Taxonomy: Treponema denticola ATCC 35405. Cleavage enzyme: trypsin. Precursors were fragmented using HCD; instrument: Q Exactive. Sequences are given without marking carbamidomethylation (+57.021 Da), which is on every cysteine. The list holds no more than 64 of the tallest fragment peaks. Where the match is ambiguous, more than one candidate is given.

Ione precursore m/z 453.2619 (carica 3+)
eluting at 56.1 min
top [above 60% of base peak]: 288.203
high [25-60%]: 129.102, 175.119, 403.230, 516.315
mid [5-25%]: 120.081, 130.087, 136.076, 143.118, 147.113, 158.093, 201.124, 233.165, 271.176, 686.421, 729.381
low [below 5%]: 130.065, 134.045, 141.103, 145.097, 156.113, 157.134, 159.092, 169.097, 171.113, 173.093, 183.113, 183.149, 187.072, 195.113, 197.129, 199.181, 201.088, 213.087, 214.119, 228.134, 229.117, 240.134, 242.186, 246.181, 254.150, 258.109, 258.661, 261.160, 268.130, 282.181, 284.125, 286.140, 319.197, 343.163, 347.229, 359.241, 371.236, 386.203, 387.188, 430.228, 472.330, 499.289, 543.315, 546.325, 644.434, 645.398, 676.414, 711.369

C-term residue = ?
Arginine, R.

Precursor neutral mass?
From (m/z − 1.00728) × 3 we get 1356.764 Da.

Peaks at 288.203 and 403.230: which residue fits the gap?
The peaks are 115.027 apart, matching aspartate (D) with residue mass 115.027.

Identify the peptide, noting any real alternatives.
  LKETAEGIIDLR [98%]

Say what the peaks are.
143.118 (int. GI-CO) | 145.097 (int. TA-CO) | 158.093 (y1-NH3+) | 171.113 (int. GI) | 173.093 (int. TA) | 175.119 (y1+) | 187.072 (int. EG) | 201.088 (int. AE) | 201.124 (int. ID-CO) | 229.117 (int. ID) | 242.186 (b2+) | 258.109 (int. AEG) | 258.661 (y4++) | 271.176 (y2-NH3+) | 288.203 (y2+) | 386.203 (y3-NH3+) | 403.230 (y3+) | 430.228 (int. KETA) | 499.289 (y4-NH3+) | 516.315 (y4+) | 543.315 (b5+) | 686.421 (y6+) | 711.369 (b7-H2O+) | 729.381 (b7+)

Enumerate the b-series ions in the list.
b2, b5 and b7.